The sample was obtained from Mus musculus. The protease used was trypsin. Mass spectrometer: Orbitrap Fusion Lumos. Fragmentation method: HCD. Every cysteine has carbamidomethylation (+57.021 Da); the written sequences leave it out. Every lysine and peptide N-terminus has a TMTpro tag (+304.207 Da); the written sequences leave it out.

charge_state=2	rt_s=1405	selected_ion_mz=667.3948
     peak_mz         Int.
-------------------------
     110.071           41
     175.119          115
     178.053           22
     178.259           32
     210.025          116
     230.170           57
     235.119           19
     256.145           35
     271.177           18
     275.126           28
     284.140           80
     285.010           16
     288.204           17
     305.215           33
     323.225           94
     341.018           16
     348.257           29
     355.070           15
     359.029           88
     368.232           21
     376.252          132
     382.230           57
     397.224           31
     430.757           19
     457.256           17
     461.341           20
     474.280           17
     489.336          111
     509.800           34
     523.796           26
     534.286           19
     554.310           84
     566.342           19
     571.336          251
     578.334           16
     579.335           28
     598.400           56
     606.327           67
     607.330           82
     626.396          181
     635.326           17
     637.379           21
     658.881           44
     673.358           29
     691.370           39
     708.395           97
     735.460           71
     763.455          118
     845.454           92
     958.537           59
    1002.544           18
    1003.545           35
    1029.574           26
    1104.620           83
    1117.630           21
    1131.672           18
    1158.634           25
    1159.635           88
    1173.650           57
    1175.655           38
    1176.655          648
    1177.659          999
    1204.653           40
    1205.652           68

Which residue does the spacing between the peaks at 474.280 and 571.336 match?
The spacing comes out at 97.056. That corresponds to proline (P), residue mass 97.053.

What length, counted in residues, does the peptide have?
A total of 8 residues.

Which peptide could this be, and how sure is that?
  AIHHPWIR, secure, 99%

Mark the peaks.
imm. H: 110.071
y1: 175.119
y2-NH3: 271.177
y2: 288.204
cleaved tag: 305.215
a1: 348.257
b1: 376.252
b4^2+: 382.230
internal PWI: 397.224
b5^2+: 430.757
y3-NH3: 457.256
a2: 461.341
y3: 474.280
b2: 489.336
b6^2+: 523.796
internal HPWI: 534.286
y4-NH3: 554.310
y4: 571.336
a3: 598.400
b3: 626.396
precursor-NH3^2+: 658.881
y5-NH3: 691.370
y5: 708.395
a4: 735.460
b4: 763.455
y6: 845.454
y7: 958.537